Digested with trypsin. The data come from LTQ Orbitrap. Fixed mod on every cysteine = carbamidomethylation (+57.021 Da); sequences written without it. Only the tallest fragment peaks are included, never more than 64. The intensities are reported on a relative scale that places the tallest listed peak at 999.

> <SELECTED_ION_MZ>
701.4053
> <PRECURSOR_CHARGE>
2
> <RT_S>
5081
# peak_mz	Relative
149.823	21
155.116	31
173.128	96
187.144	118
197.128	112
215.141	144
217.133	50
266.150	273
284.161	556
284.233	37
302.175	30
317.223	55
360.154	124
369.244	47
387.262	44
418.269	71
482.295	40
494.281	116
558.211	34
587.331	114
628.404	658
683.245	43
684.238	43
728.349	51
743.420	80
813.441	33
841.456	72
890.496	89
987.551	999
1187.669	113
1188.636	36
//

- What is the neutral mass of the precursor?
  1400.796 Da, where the mass equals 2 times (m/z − 1.00728).

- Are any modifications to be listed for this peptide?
  No modifications to list.

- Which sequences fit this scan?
  ITSIPFDPLTGLK (99%)

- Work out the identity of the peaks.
  a2 187.144, b2-H2O 197.128, b2 215.141, b3-H2O 284.161, b3 302.175, y3 317.223, internal-PFD 360.154, y4 418.269, internal-PLTGL 482.295, y9 2+ 494.281, y6 628.404, y7 743.420, y8 890.496, y9 987.551, y11 1187.669

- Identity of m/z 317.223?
  Peak at m/z 317.223, assigned y3: the last 3 residues (GLK), charge 1+.